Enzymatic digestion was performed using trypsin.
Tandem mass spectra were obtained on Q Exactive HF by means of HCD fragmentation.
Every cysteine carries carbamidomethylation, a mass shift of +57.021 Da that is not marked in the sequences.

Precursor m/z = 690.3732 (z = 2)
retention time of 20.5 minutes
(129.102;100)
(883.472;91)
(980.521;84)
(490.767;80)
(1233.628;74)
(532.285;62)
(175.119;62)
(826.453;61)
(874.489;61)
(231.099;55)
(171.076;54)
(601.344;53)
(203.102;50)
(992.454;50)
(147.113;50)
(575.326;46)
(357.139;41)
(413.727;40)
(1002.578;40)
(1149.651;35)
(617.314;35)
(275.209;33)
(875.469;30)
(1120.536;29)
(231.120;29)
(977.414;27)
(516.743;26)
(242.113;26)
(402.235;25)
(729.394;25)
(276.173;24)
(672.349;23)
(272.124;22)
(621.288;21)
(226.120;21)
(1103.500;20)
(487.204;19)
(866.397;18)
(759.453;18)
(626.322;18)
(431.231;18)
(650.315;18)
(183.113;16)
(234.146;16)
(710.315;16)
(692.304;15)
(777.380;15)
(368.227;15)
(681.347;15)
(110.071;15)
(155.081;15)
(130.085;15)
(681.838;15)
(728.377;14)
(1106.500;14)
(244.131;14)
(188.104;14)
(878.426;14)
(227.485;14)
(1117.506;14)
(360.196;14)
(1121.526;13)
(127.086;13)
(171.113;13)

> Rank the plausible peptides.
TEFKDIEEIKK
Confidence: 99%

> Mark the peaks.
y1 at 147.113; y2 at 275.209; y6 at 759.453; y7 at 874.489; y8 at 1002.578; y9 at 1149.651; y9++ at 575.326; b2 at 231.099; b5 at 621.288; b8 at 992.454; b10 at 1233.628; b10++ at 617.314; y1-H2O at 129.102; y1-NH3 at 130.085; a2 at 203.102; DIEE internal at 487.204

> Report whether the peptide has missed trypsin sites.
Missed after K4 and K10; count 2.

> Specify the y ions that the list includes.
y1, y2, y6, y7, y8 and y9.

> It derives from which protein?
Gap junction beta-2 protein (GJB2, A2VE67), residues 113 to 123 (shared; other genes: 1).

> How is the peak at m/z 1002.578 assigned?
The peak at m/z 1002.578 is y8: the last 8 residues (KDIEEIKK), charge 1+.